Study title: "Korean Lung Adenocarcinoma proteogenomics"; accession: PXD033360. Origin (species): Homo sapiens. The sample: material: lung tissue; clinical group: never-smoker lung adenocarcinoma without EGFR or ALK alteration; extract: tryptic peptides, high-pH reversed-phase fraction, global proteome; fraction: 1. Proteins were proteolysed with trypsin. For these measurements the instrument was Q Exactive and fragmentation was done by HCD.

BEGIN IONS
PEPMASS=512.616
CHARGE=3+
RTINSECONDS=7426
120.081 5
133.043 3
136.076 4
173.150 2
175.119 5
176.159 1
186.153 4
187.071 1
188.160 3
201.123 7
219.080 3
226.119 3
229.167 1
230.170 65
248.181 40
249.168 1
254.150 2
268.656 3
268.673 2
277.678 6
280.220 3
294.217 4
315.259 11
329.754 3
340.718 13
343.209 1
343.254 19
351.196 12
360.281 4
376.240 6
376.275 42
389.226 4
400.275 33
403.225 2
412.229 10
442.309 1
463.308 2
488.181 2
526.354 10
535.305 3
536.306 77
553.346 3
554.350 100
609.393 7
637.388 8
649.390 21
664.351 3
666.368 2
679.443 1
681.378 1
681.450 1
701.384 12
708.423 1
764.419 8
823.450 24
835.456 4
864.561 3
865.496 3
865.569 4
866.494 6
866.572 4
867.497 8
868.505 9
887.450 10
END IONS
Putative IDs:
1. (+229.16)-LGPGM(+15.99)ADIC(+57.02)K(+229.16) - almost certain
Mods: a TMT 6/10/11-plex tag on the N-terminus, oxidation on M5, carbamidomethylation on C9 and a TMT 6/10/11-plex tag on K10
Formula: C60[13C]8H116N14[15N]2O19S2
Share of listed intensity explained: 69%
Protein match: Prosaposin (PSAP, P07602)
Position in protein: 233-242
Protein's organism: Homo sapiens
Residues the ladder does not order: P3-G4
Peak assignments: {"Imm-C(cam)": 133.043, "internal AD": 187.071, "internal M(+15.99)A": 219.080, "whole tag": 230.170, "y2²⁺": 268.656, "a1": 315.259, "b1": 343.254, "y1": 376.275, "b2": 400.275, "internal PGM(+15.99)AD": 488.181, "a4": 526.354, "y2": 536.306, "b4": 554.350, "b5-CH4SO": 637.388, "y3": 649.390, "b5": 701.384, "b6-CH4SO": 708.423, "y4": 764.419, "b7-CH4SO": 823.450, "y5": 835.456, "b7": 887.450}